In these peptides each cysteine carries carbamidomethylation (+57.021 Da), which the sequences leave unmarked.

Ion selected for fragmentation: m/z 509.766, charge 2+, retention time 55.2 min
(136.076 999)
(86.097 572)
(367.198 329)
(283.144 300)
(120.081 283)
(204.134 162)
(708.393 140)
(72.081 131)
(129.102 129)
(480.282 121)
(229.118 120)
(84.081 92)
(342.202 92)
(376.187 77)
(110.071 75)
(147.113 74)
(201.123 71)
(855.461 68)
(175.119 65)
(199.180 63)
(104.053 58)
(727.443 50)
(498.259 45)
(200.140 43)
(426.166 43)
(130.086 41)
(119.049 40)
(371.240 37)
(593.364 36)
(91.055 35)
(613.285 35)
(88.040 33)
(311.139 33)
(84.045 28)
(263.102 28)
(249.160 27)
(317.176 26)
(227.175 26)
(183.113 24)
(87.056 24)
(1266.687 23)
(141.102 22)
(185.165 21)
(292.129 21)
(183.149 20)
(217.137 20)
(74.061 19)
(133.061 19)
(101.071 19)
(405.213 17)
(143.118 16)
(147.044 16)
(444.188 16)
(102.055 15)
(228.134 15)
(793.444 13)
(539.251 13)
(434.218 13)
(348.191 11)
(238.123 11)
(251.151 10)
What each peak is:
147.11	y1
204.13	y2
367.20	y3
480.28	y4
593.36	y5
708.39	y6
855.46	y7
311.14	b2
426.17	b3
539.25	b4
129.10	y1-H2O
130.09	y1-NH3
283.14	a2
199.18	int(II-CO)
201.12	int(DI-CO)
227.18	int(II)
229.12	int(DI)
263.10	int(FD)
342.20	int(DII)
376.19	int(FDI)
84.08	imm K-NH3
86.10	imm L/I
88.04	imm D
120.08	imm F
136.08	imm Y
Best match: YFDIIYGK (near certain, 99%)
Molecular formula: C51H71N9O13 | Calculated monoisotopic mass: 1017.5171 Da | Share of listed intensity explained: 78% | Bonds covered: 7 of 7 | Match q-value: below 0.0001 | From protein: Uncharacterized protein (FUT82_15435, A0A0B7GUU1) | Neutral mass: 1017.517 Da | Residues whose order the peaks leave open: none

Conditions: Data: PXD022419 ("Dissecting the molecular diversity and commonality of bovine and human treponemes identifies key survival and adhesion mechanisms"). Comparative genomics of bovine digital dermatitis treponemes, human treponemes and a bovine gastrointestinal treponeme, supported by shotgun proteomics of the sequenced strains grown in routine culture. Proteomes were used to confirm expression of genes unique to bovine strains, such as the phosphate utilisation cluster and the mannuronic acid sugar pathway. The digesting enzyme was trypsin. Which instrument? Q Exactive.